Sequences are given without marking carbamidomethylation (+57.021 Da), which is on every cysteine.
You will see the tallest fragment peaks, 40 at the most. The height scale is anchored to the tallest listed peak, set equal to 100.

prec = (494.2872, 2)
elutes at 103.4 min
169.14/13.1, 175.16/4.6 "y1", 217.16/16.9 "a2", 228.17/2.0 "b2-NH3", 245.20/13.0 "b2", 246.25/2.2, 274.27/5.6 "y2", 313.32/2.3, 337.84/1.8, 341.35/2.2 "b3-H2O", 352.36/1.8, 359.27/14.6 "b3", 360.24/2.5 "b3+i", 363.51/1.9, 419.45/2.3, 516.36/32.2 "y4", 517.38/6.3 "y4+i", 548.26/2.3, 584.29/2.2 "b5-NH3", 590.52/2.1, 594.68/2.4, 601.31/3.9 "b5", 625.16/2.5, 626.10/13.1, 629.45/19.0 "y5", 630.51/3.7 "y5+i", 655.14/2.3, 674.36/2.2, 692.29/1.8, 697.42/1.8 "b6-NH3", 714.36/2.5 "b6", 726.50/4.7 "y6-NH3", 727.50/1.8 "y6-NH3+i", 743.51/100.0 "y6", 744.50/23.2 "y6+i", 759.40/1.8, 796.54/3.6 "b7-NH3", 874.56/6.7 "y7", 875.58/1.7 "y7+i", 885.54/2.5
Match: LMNLELVR (0.99)
PTMs: none; Formula: C43H78N12O12S; Calculated monoisotopic mass: 986.5583 Da; Precursor mass error: +1.6 ppm; Bonds covered: 7 of 7; Residues whose order the peaks leave open: none

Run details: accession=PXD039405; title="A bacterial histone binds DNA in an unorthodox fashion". Experimental condition: organism: Bdellovibrio bacteriovorus; material: cells; extract: sucrose gradient top fraction (soluble cytosolic proteins); method: LTQ Orbitrap Velos, CID, 120 min stepped gradient. Cleaved with trypsin. How were the ions fragmented? By CID. Low-resolution MS/MS; allow 0.5 m/z on fragment masses.